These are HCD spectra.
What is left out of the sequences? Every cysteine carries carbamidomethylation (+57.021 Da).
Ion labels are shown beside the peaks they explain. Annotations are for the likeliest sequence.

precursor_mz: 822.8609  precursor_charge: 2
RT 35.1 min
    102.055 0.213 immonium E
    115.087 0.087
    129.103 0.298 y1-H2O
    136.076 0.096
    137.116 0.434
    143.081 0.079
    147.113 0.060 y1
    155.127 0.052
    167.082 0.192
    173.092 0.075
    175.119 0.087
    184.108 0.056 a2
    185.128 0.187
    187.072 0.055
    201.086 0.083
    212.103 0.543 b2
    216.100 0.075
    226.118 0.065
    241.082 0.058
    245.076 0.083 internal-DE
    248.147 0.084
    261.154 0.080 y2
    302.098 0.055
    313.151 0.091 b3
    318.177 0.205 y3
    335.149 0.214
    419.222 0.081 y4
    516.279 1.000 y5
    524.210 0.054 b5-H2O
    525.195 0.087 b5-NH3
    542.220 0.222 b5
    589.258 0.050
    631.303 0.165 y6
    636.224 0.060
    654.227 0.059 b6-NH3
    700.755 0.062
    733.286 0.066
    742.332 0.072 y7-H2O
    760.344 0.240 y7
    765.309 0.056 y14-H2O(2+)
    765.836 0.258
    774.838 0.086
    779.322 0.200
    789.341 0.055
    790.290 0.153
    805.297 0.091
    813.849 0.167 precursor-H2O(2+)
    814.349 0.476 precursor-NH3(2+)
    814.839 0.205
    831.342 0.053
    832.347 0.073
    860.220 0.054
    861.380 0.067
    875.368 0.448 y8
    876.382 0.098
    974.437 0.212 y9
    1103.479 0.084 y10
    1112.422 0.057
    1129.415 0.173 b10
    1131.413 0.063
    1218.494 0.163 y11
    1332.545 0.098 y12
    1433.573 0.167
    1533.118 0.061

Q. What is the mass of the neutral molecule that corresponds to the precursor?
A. Mass (neutral) 1643.707 Da, computed as (m/z − 1.00728) × 2.

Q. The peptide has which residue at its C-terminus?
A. The residue is lysine (K).

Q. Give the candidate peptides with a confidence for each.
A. PNTNDEVDEDPTGNK - 90%

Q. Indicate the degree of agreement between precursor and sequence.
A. Expected m/z 822.8528; deviation +9.8 ppm.

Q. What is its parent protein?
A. Splicing factor 3B subunit 3 (SF3B3, Q15393), residues 1060 to 1074.